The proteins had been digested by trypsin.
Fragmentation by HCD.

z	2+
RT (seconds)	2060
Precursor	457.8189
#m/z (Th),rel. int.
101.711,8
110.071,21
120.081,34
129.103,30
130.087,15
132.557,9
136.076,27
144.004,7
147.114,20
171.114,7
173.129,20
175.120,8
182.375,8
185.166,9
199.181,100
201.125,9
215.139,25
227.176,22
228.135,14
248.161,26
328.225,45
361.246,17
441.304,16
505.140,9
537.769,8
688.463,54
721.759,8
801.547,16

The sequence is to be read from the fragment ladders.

The precursor m/z of 457.8189 at charge 2+ translates to a neutral mass of 913.623 Da.

y series, read from the C-terminus, starting from water plus a proton (19.018):
y1 147.114: +128.096 = K
y2 248.161: +101.047 = T
y3 361.246: +113.085 = L/I
y ion 688.463: +327.217 = a gap (residues unknown)
y ion 801.547: +113.084 = L/I
Intact peptide (MH+) less the final y ion: 113.08 = L/I

In the b series, reading runs from the N-terminus and begins at a proton (1.007):
b2 227.176: +226.169 = tentatively L/I + L/I
b3 328.225: +101.049 = T
b4 441.304: +113.079 = L/I

Given the precursor mass, the b ion at 441.304 and the y ion at 361.246 break bonds that are 113.09 apart: L/I

Peptide: IITLLITK | calculated mass: 913.621 Da. The mass differences alone cannot distinguish L from I.

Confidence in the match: firm
Marked peaks: 129.103 -> y1-H2O, 130.087 -> y1-NH3, 147.114 -> y1, 199.181 -> a2, 215.139 -> int IT, 227.176 -> b2, 248.161 -> y2, 328.225 -> b3, 361.246 -> y3, 441.304 -> b4, 688.463 -> y6, 801.547 -> y7